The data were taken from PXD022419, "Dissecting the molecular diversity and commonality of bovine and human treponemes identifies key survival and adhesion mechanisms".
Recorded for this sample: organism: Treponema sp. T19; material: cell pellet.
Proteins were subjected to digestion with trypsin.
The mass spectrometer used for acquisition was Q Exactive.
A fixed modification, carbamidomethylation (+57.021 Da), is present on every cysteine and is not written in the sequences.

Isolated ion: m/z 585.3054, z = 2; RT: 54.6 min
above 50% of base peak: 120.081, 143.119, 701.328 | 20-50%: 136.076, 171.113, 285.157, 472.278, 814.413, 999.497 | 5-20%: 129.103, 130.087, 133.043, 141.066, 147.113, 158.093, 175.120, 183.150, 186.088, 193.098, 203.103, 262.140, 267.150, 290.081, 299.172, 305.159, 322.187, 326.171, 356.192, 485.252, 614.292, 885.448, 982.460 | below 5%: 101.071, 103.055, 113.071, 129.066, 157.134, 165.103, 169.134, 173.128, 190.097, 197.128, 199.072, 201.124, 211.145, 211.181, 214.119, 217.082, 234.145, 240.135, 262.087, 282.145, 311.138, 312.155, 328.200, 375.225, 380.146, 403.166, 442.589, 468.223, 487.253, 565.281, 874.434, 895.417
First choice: AVNALSEYFR
How sure: high
Competing matches: -
PTMs: none
Explained intensity: 71%
Cleavages seen: 8 of 9
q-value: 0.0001
Precursor neutral mass: 1168.596 Da
Order not fixed by the main ion series: A1-V2
Assignments: 120.081 = imm F, 136.076 = imm Y, 143.119 = a2, 158.093 = y1-NH3, 171.113 = b2, 173.128 = internal-LS-CO, 175.120 = y1, 186.088 = internal-NA, 199.072 = internal-SE-H2O, 201.124 = internal-LS, 214.119 = internal-VN, 217.082 = internal-SE, 285.157 = b3, 299.172 = internal-NAL, 305.159 = y2-NH3, 311.138 = internal-YF, 322.187 = y2, 328.200 = a4, 356.192 = b4, 380.146 = internal-SEY, 468.223 = y3-NH3, 485.252 = y3, 614.292 = y4, 701.328 = y5, 814.413 = y6, 885.448 = y7, 982.460 = y8-NH3, 999.497 = y8